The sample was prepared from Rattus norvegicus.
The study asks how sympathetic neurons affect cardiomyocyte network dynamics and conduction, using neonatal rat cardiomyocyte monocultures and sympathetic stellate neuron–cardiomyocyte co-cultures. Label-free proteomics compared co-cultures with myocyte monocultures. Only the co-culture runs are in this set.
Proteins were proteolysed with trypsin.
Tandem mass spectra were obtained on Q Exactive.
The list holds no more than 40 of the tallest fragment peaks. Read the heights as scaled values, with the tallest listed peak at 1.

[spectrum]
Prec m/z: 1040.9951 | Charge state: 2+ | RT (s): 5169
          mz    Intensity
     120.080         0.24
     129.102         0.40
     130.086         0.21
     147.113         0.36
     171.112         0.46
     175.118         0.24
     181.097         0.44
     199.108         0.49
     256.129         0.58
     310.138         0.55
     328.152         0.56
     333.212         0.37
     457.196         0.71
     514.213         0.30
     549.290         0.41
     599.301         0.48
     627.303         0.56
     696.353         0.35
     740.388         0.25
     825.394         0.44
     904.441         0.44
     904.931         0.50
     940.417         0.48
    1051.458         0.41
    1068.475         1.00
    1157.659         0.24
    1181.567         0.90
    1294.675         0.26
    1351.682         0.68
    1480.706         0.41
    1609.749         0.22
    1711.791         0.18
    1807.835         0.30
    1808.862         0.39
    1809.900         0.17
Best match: SSVPTEEGLIQDEFSESVK (confidence 99%)
Modified residues: none; Theoretical neutral mass: 2079.9848 Da; Taxon: Rattus norvegicus
Fragment ions: {"147.11": "y1", "333.21": "y3", "549.29": "y5", "696.35": "y6", "825.39": "y7", "940.42": "y8", "1068.48": "y9", "1181.57": "y10", "1294.68": "y11", "1351.68": "y12", "1480.71": "y13", "1609.75": "y14", "1807.84": "y16", "904.44": "y16^2+", "129.10": "y1-18", "130.09": "y1-17", "1051.46": "y9-17", "256.13": "b3-18", "171.11": "internal GL", "181.10": "internal PT-18", "199.11": "internal PT", "310.14": "internal PTE-18", "328.15": "internal PTE", "514.21": "internal PTEEG", "120.08": "Imm-F"}